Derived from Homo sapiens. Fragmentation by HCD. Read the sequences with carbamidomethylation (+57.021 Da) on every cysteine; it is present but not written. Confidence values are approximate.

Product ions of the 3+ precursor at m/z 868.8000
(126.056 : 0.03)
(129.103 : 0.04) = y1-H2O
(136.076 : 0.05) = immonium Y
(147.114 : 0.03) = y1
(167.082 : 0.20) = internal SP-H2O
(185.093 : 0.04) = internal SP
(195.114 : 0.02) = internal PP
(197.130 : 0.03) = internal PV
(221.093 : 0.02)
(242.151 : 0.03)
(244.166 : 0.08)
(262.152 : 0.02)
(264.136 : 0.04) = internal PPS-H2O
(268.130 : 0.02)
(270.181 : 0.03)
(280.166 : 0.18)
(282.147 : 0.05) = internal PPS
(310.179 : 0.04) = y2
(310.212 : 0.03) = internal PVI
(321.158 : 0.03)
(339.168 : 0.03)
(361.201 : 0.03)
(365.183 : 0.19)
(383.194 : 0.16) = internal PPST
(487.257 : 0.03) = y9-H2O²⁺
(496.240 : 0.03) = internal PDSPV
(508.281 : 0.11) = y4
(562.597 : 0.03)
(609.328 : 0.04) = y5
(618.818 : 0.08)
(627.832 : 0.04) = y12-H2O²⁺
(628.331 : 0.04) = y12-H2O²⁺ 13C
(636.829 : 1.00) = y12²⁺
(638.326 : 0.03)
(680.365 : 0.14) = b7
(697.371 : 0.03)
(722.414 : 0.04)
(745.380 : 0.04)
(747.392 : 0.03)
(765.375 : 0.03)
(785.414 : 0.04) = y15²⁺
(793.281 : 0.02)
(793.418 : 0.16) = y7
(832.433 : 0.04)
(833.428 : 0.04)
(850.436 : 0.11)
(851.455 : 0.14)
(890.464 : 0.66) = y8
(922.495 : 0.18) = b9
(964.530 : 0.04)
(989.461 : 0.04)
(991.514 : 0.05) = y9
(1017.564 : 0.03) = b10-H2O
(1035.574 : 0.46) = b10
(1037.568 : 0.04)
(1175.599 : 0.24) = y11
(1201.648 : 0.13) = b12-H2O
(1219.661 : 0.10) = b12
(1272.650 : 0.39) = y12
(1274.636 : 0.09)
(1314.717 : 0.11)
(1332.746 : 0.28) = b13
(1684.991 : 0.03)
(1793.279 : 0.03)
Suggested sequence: APDSPVILEIPSLPPSTPPSTPTYK
Chance of being right: 99%
PTMs: none
Error: +1.8 ppm
Share of listed intensity explained: 74%
Species: Homo sapiens